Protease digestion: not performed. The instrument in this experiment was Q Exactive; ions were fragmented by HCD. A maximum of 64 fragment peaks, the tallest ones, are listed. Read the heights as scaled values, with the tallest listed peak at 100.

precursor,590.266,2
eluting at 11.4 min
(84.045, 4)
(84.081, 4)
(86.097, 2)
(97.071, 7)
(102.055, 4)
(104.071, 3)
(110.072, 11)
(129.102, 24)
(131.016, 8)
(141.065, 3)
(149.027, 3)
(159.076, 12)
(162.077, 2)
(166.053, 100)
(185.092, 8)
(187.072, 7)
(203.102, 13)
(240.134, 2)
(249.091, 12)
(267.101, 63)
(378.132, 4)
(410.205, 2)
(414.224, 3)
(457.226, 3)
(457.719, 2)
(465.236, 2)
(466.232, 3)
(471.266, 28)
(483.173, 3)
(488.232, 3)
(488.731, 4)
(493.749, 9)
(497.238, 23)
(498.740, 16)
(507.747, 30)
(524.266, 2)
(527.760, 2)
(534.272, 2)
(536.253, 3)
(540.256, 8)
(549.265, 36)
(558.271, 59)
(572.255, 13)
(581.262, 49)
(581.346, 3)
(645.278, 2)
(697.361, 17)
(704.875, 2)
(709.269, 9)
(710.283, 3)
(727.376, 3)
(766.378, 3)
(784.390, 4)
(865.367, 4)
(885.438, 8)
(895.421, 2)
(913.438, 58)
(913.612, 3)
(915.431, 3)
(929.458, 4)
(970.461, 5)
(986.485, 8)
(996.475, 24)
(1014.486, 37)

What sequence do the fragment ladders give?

With a charge of 2+, the precursor at m/z 590.266 amounts to 1178.517 Da as a neutral molecule.

Start at 19.018 (water plus a proton) and follow the y series from the C-terminus:
y1 166.053: +147.035 = M(+15.99)
y2 267.101: +101.048 = T
y4 483.173: +216.072 = a gap that fits D + T, or E + S (order open)
y6 709.269: +226.096 = a gap that fits E + P (order open)
y7 865.367: +156.098 = R
Intact peptide (MH+) less the final y ion: 314.16 = a gap that fits K + W, or Q + W (order open)

b ions read from the N-terminal end; the starting point is a proton (1.007):
b(n) 187.072: +186.065 = a gap that fits W, or A + D, or E + G (order open)
b(n) 471.266: +284.194 = a gap that fits K + R (order open)
b(n) 697.361: +226.095 = a gap that fits E + P (order open)
b(n) 784.390: +87.029 = S
b(n) 913.438: +129.048 = E
b(n) 1014.486: +101.048 = T
Between the last b ion and the whole peptide (MH+ - H2O): 147.03 = M(+15.99)

Across the two ladders, b 187.072 to the complement of y 865.367: 128.09 = K

What the steps support is [gap 186.065]KR[gap 226.095]SETM(+15.99); they leave the rest open.

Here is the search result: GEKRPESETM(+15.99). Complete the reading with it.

186.065 Da is GE, whose residues add up to 186.064.
226.095 Da is PE, whose residues add up to 226.095.
Peptide mass: 1178.524 Da (calculated).

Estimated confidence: 0.90
Marked peaks: y1 = 166.053 | y2 = 267.101 | parent-CH4SO²⁺ = 558.271 | b8 = 913.438 | parent-H2O²⁺ = 581.262 | b9 = 1014.486 | b9²⁺ = 507.747 | b4 = 471.266 | b9-H2O = 996.475 | y8²⁺ = 497.238 | b6 = 697.361 | b9-H2O²⁺ = 498.740 | y2-CH4SO = 203.102 | y2-H2O = 249.091 | a2 = 159.076 | y6 = 709.269 | a9 = 986.485 | a8 = 885.438 | b2 = 187.072 | imm(E) = 102.055 | imm(K-NH3) = 84.081 | imm(E-H2O) = 84.045 | y7 = 865.367 | y8-NH3²⁺ = 488.731 | y3-H2O = 378.132 | b7 = 784.390 | b8²⁺ = 457.226 | y8-H2O²⁺ = 488.232 | b7-H2O = 766.378 | y4 = 483.173 | y8-CH4SO²⁺ = 465.236 | b8-H2O = 895.421